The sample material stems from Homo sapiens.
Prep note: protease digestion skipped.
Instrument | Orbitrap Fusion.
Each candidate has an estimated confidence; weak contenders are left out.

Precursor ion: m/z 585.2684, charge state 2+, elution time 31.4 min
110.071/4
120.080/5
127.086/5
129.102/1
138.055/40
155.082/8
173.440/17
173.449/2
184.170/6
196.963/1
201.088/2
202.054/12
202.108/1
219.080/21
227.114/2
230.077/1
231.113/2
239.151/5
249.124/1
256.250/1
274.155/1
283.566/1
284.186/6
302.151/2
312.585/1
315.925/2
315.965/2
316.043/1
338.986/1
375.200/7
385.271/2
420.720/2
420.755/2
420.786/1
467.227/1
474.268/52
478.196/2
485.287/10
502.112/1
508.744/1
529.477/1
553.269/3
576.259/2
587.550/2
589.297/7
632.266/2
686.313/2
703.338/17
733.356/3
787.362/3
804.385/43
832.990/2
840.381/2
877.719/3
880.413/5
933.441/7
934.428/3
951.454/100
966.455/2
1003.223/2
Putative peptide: AM[Oxidation]FTNDVREA
Conf.: 0.99
Modifications: oxidation on M2; Molecular formula: C48H76N14O18S; Calculated mass: 1168.5183 Da; Bonds covered: 6 of 9; Protein match: Kelch-like protein 5 (KLHL5, Q96PQ7); Neutral mass: 1168.522 Da; Order not fixed by the main ion series: A1-M2, R8-A10
Identified fragments:
110.071/4 "?"
120.080/5 "imm. F"
127.086/5 "?"
129.102/1 "?"
138.055/40 "?"
155.082/8 "b2-CH4SO"
173.440/17 "?"
173.449/2 "?"
184.170/6 "?"
196.963/1 "?"
201.088/2 "y2-H2O"
202.054/12 "?"
202.108/1 "?"
219.080/21 "b2"
227.114/2 "?"
230.077/1 "internal ND"
231.113/2 "internal FT-H2O"
239.151/5 "?"
249.124/1 "internal FT"
256.250/1 "?"
274.155/1 "?"
283.566/1 "?"
284.186/6 "?"
302.151/2 "b3-CH4SO"
312.585/1 "?"
315.925/2 "?"
315.965/2 "?"
316.043/1 "?"
338.986/1 "?"
375.200/7 "y3"
385.271/2 "?"
420.720/2 "?"
420.755/2 "?"
420.786/1 "?"
467.227/1 "y8-H2O^2+"
474.268/52 "y4"
478.196/2 "internal FTND"
485.287/10 "?"
502.112/1 "?"
508.744/1 "?"
529.477/1 "?"
553.269/3 "parent-CH4SO^2+"
576.259/2 "parent-H2O^2+"
587.550/2 "?"
589.297/7 "y5"
632.266/2 "b6-CH4SO"
686.313/2 "y6-NH3"
703.338/17 "y6"
733.356/3 "?"
787.362/3 "y7-NH3"
804.385/43 "y7"
832.990/2 "?"
840.381/2 "?"
877.719/3 "?"
880.413/5 "?"
933.441/7 "?"
934.428/3 "y8-NH3"
951.454/100 "y8"
966.455/2 "?"
1003.223/2 "?"